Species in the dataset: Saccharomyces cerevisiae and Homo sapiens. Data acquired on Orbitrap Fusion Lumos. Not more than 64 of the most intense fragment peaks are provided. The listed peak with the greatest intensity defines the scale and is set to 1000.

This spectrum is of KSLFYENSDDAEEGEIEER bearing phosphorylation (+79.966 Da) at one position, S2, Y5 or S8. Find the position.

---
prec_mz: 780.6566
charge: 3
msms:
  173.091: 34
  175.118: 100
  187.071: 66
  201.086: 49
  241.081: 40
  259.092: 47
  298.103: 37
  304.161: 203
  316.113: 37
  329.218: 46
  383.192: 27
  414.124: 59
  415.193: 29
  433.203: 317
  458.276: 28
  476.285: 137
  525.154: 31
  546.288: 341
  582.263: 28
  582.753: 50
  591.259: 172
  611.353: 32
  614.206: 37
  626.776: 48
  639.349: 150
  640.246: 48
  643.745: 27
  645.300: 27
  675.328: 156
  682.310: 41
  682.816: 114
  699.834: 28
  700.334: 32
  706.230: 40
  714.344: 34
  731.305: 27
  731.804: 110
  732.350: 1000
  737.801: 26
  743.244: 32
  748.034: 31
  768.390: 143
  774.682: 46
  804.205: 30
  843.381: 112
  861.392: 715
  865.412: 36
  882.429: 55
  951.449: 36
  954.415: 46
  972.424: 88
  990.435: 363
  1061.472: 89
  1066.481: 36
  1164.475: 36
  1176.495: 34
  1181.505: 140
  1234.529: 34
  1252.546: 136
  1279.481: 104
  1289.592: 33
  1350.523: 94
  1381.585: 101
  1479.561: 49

The modification is on S8: KSLFYENS(ph)DDAEEGEIEER. There is a fit between b5 at 639.349, b6 at 768.390 and b7 at 882.429 and S8, and none between b5 at 639.349, b6 at 768.390 and b7 at 882.429 and Y5. When tested against b4 at 476.285, b5 at 639.349 and b6 at 768.390, the placement at S8 holds and the placement at S2 does not.

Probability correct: 0.99
Assignments:
- 173.091: internal AE-CO
- 175.118: y1
- 187.071: internal DA
- 201.086: internal AE
- 241.081: internal EE-H2O
- 259.092: internal EE
- 298.103: internal DAE-H2O
- 304.161: y2
- 316.113: internal DAE
- 329.218: b3
- 415.193: y3-H2O
- 433.203: y3
- 458.276: b4-H2O
- 476.285: b4
- 546.288: y4
- 591.259: b10-H3PO4++
- 611.353: a5
- 626.776: b11-H3PO4++
- 639.349: b5
- 640.246: b10++
- 675.328: y5
- 714.344: y6-H2O
- 732.350: y6
- 737.801: y13-H3PO4++
- 768.390: b6
- 843.381: y7-H2O
- 861.392: y7
- 865.412: b7-NH3
- 882.429: b7
- 951.449: b8-H3PO4
- 972.424: y8-H2O
- 990.435: y8
- 1061.472: y9
- 1066.481: b9-H3PO4
- 1176.495: y10
- 1181.505: b10-H3PO4
- 1252.546: b11-H3PO4
- 1279.481: b10
- 1350.523: b11
- 1381.585: b12-H3PO4
- 1479.561: b12